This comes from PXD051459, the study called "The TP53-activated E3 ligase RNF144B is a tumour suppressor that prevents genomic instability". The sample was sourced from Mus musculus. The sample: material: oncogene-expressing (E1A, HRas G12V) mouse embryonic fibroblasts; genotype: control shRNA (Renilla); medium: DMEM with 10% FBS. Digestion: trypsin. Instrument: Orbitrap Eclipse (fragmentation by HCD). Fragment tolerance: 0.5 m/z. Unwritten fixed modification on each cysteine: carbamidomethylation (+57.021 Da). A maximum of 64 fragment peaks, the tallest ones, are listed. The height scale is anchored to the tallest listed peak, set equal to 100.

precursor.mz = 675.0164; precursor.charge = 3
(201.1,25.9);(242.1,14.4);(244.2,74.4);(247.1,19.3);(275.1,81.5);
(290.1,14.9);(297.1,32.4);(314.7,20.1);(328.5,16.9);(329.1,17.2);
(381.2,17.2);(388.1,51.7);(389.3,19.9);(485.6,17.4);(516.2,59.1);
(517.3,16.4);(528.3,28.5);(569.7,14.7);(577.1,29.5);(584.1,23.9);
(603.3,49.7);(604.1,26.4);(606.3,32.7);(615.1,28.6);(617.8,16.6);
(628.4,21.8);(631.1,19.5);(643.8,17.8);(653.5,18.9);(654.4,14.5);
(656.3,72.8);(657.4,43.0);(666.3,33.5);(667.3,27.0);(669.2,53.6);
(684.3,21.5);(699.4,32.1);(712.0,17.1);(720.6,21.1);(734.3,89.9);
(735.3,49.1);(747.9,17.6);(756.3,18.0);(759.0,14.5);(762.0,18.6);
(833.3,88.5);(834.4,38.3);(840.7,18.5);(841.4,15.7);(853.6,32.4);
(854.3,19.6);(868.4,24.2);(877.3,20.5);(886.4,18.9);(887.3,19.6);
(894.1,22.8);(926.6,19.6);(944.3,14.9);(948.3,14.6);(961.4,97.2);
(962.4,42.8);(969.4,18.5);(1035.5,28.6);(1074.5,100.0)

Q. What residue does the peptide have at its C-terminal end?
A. K (lysine).

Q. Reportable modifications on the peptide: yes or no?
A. No.

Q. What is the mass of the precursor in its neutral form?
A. (m/z − 1.00728) × 3 = 2022.027 Da.

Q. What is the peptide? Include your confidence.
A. RSHFQPDTQNLDAVAVPK
Confidence in the match: 99%

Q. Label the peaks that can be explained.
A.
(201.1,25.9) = none;(242.1,14.4) = none;(244.2,74.4) = y2 or b2;(247.1,19.3) = none;(275.1,81.5) = none;
(290.1,14.9) = none;(297.1,32.4) = none;(314.7,20.1) = none;(328.5,16.9) = none;(329.1,17.2) = none;
(381.2,17.2) = b3;(388.1,51.7) = none;(389.3,19.9) = none;(485.6,17.4) = none;(516.2,59.1) = none;
(517.3,16.4) = none;(528.3,28.5) = b4;(569.7,14.7) = none;(577.1,29.5) = none;(584.1,23.9) = none;
(603.3,49.7) = none;(604.1,26.4) = none;(606.3,32.7) = b10++;(615.1,28.6) = none;(617.8,16.6) = none;
(628.4,21.8) = none;(631.1,19.5) = none;(643.8,17.8) = none;(653.5,18.9) = none;(654.4,14.5) = none;
(656.3,72.8) = b5;(657.4,43.0) = none;(666.3,33.5) = none;(667.3,27.0) = none;(669.2,53.6) = precursor-H2O+++;
(684.3,21.5) = y13++;(699.4,32.1) = y7;(712.0,17.1) = none;(720.6,21.1) = b12++;(734.3,89.9) = none;
(735.3,49.1) = none;(747.9,17.6) = none;(756.3,18.0) = b13++;(759.0,14.5) = none;(762.0,18.6) = none;
(833.3,88.5) = none;(834.4,38.3) = none;(840.7,18.5) = none;(841.4,15.7) = b15++;(853.6,32.4) = none;
(854.3,19.6) = none;(868.4,24.2) = b7;(877.3,20.5) = none;(886.4,18.9) = none;(887.3,19.6) = none;
(894.1,22.8) = none;(926.6,19.6) = y9;(944.3,14.9) = none;(948.3,14.6) = none;(961.4,97.2) = none;
(962.4,42.8) = none;(969.4,18.5) = b8;(1035.5,28.6) = none;(1074.5,100.0) = none